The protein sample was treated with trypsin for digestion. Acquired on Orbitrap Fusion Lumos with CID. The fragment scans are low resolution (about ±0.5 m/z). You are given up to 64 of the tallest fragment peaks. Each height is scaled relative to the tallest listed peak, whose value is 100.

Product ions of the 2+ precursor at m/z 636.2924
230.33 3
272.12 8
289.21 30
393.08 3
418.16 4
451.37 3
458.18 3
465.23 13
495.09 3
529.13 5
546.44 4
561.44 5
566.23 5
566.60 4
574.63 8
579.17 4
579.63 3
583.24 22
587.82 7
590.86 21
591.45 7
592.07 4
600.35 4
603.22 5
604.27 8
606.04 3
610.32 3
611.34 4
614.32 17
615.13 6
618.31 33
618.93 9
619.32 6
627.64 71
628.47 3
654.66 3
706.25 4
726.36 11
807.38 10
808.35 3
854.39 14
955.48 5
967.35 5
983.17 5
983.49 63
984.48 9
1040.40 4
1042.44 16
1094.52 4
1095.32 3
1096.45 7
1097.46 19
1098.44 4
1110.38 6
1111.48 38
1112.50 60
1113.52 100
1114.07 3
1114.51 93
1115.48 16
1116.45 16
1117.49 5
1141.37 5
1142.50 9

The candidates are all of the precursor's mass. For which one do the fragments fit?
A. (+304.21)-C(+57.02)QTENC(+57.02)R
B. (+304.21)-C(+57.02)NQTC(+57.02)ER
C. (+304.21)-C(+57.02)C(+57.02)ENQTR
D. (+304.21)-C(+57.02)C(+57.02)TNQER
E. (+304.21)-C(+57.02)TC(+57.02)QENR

E; (+304.21)-C(+57.02)TC(+57.02)QENR. b and y ion matches: 4 for A, 5 for B, 3 for C, 5 for D and 11 for E.

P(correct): 0.99
Fragment matches: y2-NH3 at 272.12; y2 at 289.21; y3 at 418.16; b1 at 465.23; y4 at 546.44; b2 at 566.23; precursor-H2O++ at 627.64; y5 at 706.25; b3 at 726.36; y6 at 807.38; y6 M+1 at 808.35; b4 at 854.39; a5 at 955.48; b5 at 983.49; b5 M+1 at 984.48; b6 at 1097.46; b6 M+1 at 1098.44